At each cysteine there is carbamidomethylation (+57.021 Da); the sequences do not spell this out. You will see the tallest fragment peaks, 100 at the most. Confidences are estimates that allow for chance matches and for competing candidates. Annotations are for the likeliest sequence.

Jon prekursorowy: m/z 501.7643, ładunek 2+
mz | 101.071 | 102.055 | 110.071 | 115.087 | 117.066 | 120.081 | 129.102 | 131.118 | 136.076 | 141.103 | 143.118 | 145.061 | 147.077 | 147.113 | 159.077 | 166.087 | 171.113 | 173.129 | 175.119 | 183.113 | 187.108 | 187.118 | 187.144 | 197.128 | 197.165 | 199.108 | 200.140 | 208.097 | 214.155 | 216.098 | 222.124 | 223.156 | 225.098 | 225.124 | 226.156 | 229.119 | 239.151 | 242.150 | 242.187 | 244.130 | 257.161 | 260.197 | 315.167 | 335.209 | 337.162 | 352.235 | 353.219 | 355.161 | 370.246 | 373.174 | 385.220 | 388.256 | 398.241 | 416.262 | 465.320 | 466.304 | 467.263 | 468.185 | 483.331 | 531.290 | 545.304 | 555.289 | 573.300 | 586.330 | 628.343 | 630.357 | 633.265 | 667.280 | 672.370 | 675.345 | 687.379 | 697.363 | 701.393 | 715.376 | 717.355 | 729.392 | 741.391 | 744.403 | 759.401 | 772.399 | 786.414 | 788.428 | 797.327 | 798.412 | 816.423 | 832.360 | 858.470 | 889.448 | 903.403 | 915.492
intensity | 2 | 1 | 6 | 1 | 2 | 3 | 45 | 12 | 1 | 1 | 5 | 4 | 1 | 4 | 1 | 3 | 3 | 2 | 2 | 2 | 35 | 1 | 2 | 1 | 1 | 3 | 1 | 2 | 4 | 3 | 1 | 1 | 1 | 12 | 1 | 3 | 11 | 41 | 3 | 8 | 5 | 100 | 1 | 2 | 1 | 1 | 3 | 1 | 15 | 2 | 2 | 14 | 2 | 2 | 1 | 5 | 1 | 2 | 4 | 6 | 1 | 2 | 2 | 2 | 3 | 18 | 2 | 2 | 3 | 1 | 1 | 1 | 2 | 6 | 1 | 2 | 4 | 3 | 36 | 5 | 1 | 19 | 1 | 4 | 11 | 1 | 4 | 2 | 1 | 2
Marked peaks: 187.108 is y2 | 531.290 is y5 | 630.357 is y6 | 759.401 is y7 | 858.470 is y8 | 915.492 is y9 | 145.061 is b2 | 244.130 is b3 | 373.174 is b4 | 628.343 is b6 | 715.376 is b7 | 816.423 is b8 | 741.391 is y7-H2O | 355.161 is b4-H2O | 697.363 is b7-H2O | 798.412 is b8-H2O | 117.066 is a2 | 687.379 is a7 | 788.428 is a8 | 385.220 is EVR internal | 102.055 is E immonium
Match: SGVEVRSTPA
Confidence in the match: 99%
Mods: none; Elemental formula: C41H71N13O16; Calculated monoisotopic mass: 1001.5142 Da; Share of listed intensity explained: 31%; Cleavages seen: 8 of 9; Protein match: Small ribosomal subunit protein uS3 (rps-3, P48152); Species: Caenorhabditis elegans; Order taken from the database: P9-A10

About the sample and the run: This one is from Caenorhabditis elegans. Meiotic nuclei isolated from young adults; anti-HA immunoprecipitation of SYP-4::HA, SDS-PAGE, in-gel trypsin or chymotrypsin digestion; nanoLC C18 (HSS T3) coupled to Orbitrap Fusion Lumos, positive mode, data-dependent MS/MS; Mascot search with phospho (STY). Sample details: strain: syp-4::ha(ie29); gfp::cosa-1(meIs8); genotype: HA-tagged SYP-4, GFP-tagged COSA-1; material: meiotic nuclei from germline; time: young adult (48 hours after L1); medium: peptone-enriched nematode growth medium with E. coli OP50; treatment: bait: anti-HA antibody (SYP-4::HA); extract: anti-HA immunoprecipitation, in-gel digestion. Cleavage enzyme: chymotrypsin.